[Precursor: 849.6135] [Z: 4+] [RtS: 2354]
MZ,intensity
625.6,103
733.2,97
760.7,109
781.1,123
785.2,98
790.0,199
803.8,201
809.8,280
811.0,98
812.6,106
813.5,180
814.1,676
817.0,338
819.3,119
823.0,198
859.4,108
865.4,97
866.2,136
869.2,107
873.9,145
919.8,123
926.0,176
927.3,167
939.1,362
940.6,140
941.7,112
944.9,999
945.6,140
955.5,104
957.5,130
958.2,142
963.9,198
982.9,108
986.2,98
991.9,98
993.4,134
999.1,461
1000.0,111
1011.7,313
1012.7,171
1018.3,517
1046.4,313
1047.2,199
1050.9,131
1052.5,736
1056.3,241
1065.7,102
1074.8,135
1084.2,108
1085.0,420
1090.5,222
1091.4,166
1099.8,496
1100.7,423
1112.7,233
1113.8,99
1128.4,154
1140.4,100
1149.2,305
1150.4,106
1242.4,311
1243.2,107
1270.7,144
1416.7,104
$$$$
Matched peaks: nothing assigned
ID: unknown
Neutral mass: 3394.425 Da

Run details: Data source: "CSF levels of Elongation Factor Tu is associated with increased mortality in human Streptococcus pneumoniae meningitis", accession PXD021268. Biological source: Homo sapiens. The sample: material: cerebrospinal fluid; clinical group: pneumococcal meningitis; time: hospital admission, before antibiotics. Proteins were cut into peptides with trypsin. The measurements used LTQ Orbitrap as the mass spectrometer and CID for fragmentation. MS2 resolution: low (0.5 m/z tolerance).